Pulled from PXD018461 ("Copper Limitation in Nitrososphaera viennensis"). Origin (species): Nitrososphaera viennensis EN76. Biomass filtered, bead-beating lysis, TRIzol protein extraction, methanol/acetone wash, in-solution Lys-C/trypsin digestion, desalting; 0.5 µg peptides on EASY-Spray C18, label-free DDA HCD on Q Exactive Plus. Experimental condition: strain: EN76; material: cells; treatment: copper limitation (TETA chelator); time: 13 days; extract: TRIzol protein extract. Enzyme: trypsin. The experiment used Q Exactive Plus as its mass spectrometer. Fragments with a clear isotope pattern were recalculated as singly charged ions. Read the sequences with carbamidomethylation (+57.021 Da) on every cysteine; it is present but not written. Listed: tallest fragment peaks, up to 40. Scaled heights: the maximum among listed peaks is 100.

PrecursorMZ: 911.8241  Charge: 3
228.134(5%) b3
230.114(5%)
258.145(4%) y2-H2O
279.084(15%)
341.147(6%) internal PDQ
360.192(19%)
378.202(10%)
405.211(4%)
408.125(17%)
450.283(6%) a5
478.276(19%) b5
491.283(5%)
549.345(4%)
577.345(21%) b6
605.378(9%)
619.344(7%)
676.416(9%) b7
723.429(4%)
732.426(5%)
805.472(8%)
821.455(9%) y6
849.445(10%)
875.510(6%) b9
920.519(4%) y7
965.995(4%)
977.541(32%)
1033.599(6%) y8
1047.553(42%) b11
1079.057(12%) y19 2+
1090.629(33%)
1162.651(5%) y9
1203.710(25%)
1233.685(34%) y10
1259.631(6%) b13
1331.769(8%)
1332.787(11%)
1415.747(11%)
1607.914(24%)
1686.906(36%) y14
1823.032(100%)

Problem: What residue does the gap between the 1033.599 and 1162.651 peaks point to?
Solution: A gap of 129.052 fits glutamate (E), residue mass 129.043.

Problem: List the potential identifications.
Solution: AVGLHVVQAGDPDQLAELVFRELEK, probability 0.99

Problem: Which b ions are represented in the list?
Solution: b3, b5, b6, b7, b9, b11 and b13.

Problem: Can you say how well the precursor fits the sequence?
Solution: The m/z should be 911.8239 in theory, so the error is +0.3 ppm.

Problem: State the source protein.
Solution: Putative transcriptional regulator TrmB (NVIE_000920, A0A060HF82), residues 530 to 554.

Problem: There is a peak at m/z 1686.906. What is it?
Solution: m/z 1686.906 is assigned as y14, that is, the last 14 residues (PDQLAELVFRELEK), charge 1+.